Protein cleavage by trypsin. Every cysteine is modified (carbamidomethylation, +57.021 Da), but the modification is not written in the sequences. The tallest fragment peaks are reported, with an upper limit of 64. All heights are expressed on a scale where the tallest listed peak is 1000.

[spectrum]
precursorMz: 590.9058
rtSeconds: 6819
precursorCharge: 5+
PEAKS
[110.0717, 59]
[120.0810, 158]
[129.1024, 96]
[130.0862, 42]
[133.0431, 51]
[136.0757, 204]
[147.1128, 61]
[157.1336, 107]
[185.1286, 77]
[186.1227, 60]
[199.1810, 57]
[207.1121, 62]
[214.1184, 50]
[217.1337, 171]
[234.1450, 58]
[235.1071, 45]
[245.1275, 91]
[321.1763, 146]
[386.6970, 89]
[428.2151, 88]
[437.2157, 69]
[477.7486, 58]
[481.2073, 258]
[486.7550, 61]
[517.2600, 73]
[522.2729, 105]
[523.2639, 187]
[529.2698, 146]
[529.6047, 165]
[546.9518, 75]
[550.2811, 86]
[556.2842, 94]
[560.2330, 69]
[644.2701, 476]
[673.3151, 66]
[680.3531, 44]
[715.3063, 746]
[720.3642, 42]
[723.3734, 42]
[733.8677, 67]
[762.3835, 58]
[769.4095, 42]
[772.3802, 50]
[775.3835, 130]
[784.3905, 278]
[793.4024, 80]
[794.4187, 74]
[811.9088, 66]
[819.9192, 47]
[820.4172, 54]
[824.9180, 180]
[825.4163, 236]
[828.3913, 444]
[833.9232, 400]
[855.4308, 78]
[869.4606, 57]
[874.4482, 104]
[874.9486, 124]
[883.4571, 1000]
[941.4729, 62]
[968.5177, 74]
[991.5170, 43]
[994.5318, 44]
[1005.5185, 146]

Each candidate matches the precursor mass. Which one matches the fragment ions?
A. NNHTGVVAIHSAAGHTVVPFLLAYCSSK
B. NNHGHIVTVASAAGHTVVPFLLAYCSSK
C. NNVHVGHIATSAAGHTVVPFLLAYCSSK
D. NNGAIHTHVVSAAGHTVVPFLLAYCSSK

B
The b and y ions that match come to 17 for A, 22 for B, 16 for C and 16 for D.

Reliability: 99%
Marked peaks:
147.1128,y1
234.1450,y2
321.1763,y3
481.2073,y4
644.2701,y5
715.3063,y6
828.3913,y7
941.4729,y8
560.2330,b5
673.3151,b6
772.3802,b7
386.6970,b7++
437.2157,b8++
486.7550,b9++
522.2729,b10++
733.8677,b15++
784.3905,b16++
523.2639,b16+++
833.9232,b17++
556.2842,b17+++
883.4571,b18++
1005.5185,b20++
129.1024,y1-H2O
130.0862,y1-NH3
428.2151,b8-H2O++
477.7486,b9-H2O++
775.3835,b16-H2O++
824.9180,b17-H2O++
825.4163,b17-NH3++
874.4482,b18-H2O++
874.9486,b18-NH3++
157.1336,internal-LA-CO
185.1286,internal-LA
207.1121,internal-AY-CO
217.1337,internal-PF-CO
235.1071,internal-AY
245.1275,internal-PF
110.0717,immonium H
120.0810,immonium F
133.0431,immonium C(cam)
136.0757,immonium Y